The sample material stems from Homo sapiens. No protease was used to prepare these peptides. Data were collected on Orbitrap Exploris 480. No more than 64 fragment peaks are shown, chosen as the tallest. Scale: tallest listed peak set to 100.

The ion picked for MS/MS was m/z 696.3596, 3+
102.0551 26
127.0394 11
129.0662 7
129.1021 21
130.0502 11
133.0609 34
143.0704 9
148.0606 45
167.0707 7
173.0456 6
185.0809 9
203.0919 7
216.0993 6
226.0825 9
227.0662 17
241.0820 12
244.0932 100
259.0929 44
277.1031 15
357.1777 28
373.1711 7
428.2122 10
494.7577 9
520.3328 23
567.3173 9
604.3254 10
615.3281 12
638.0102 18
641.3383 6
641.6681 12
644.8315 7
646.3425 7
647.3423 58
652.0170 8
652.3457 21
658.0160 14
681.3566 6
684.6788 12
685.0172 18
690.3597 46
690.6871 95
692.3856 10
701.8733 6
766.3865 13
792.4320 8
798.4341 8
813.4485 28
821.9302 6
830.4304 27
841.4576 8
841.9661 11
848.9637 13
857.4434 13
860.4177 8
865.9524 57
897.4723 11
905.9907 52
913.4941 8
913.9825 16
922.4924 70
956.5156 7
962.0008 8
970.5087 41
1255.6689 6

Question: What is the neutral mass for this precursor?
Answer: The neutral mass is 2086.057 Da, from (m/z − 1.00728) × 3.

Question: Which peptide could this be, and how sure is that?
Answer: DQLAKELTAEKRLEGQEE, probability 99%

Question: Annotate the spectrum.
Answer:
| m/z | ion |
|---|---|
| 244.0932 | b2 |
| 690.6871 | precursor-NH3³⁺ |
| 922.4924 | y16²⁺ |
| 865.9524 | y15²⁺ |
| 905.9907 | b16²⁺ |
| 690.3597 | precursor-H2O³⁺ |
| 148.0606 | y1 |
| 259.0929 | y2-H2O |
| 813.4485 | b14²⁺ |
| 357.1777 | b3 |
| 830.4304 | y14²⁺ |
| 102.0551 | E immonium |
| 227.0662 | b2-NH3 |
| 913.9825 | y16-NH3²⁺ |
| 277.1031 | y2 |
| 658.0160 | y17³⁺ |
| 766.3865 | y13²⁺ |
| 857.4434 | y15-NH3²⁺ |
| 615.3281 | y16³⁺ |
| 841.9661 | b15²⁺ |
| 897.4723 | b16-NH3²⁺ |
| 130.0502 | y1-H2O |
| 692.3856 | b12²⁺ |
| 428.2122 | b4 |
| 226.0825 | b2-H2O |
| 494.7577 | y8²⁺ |
| 860.4177 | y7 |
| 913.4941 | y16-H2O²⁺ |
| 962.0008 | b17-NH3²⁺ |
| 798.4341 | b7 |
| 216.0993 | a2 |